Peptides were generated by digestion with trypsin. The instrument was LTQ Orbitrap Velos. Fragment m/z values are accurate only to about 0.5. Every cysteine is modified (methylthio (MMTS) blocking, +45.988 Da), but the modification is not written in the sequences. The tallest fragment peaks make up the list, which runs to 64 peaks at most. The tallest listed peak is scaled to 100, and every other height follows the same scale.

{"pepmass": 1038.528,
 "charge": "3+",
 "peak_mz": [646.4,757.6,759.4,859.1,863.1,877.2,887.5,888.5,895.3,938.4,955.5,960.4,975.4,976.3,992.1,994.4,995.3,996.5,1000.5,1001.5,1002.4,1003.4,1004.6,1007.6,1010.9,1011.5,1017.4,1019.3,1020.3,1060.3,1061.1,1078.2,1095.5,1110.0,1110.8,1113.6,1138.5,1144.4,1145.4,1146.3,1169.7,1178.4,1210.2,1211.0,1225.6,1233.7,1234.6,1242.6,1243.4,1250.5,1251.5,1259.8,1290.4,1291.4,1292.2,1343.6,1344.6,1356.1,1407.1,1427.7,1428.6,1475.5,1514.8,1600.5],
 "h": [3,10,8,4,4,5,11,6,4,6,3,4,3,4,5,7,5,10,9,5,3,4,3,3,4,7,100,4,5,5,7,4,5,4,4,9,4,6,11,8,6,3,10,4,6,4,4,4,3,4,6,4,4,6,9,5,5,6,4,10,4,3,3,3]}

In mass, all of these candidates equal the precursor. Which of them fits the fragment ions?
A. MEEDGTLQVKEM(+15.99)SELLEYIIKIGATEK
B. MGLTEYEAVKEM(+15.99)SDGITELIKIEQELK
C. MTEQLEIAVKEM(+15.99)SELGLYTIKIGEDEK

B

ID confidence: almost certain
Marked peaks: 646.4 [y5]; 757.6 [y13++]; 759.4 [y6]; 887.5 [y7]; 888.5 [y7 13C]; 895.3 [b8]; 994.4 [b9]; 995.3 [b9 13C]; 996.5 [y17++]; 1000.5 [y8]; 1001.5 [y8 13C]; 1110.0 [y19++]; 1113.6 [y9]; 1145.4 [y20++]; 1210.2 [y21++]; 1251.5 [b11]; 1356.1 [y23++]; 1427.7 [b25++]